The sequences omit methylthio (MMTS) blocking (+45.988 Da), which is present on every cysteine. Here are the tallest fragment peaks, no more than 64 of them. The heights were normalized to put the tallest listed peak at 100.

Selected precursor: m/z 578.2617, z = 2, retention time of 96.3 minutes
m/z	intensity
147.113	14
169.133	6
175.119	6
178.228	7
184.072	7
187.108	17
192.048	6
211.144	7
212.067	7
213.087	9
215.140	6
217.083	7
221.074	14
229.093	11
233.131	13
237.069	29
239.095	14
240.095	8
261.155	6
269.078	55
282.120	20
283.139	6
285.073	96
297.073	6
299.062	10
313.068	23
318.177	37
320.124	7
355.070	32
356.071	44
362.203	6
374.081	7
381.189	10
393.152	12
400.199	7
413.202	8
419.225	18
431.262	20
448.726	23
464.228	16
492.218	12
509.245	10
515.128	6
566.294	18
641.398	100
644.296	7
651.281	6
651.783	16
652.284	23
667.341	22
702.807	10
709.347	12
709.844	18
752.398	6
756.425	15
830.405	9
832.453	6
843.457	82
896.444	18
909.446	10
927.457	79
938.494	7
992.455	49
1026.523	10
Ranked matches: {"YCSDPLIGNK": 0.99}
Mods: only the fixed ones; Formula: C49H78N12O16S2; Explained intensity: 38%; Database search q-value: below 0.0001; Taxon: Mus musculus; Measured neutral mass: 1154.509 Da
Annotation:
147.113	14	y1
169.133	6	?
175.119	6	?
178.228	7	?
184.072	7	?
187.108	17	?
192.048	6	?
211.144	7	?
212.067	7	?
213.087	9	?
215.140	6	?
217.083	7	?
221.074	14	?
229.093	11	?
233.131	13	?
237.069	29	?
239.095	14	?
240.095	8	?
261.155	6	y2
269.078	55	?
282.120	20	?
283.139	6	?
285.073	96	a2
297.073	6	?
299.062	10	?
313.068	23	b2
318.177	37	y3
320.124	7	?
355.070	32	?
356.071	44	?
362.203	6	?
374.081	7	?
381.189	10	?
393.152	12	?
400.199	7	?
413.202	8	int. SDPL
419.225	18	?
431.262	20	y4
448.726	23	?
464.228	16	?
492.218	12	?
509.245	10	?
515.128	6	b4
566.294	18	?
641.398	100	y6
644.296	7	?
651.281	6	?
651.783	16	?
652.284	23	?
667.341	22	?
702.807	10	?
709.347	12	?
709.844	18	?
752.398	6	?
756.425	15	y7
830.405	9	?
832.453	6	?
843.457	82	y8
896.444	18	?
909.446	10	?
927.457	79	?
938.494	7	?
992.455	49	y9
1026.523	10	?

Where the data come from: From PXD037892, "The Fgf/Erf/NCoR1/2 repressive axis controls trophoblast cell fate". The sample is from Mus musculus. Conditions of this sample: strain: TSGFP trophoblast stem cell line; material: trophoblast stem cells; genotype: Tbl1x-3xFlag overexpression; treatment: PD0325901; dose: 3 µM; extract: anti-FLAG co-immunoprecipitation of nuclear extract, on-bead digest; method: Orbitrap Fusion Lumos. enzyme=trypsin. Frag. method: HCD.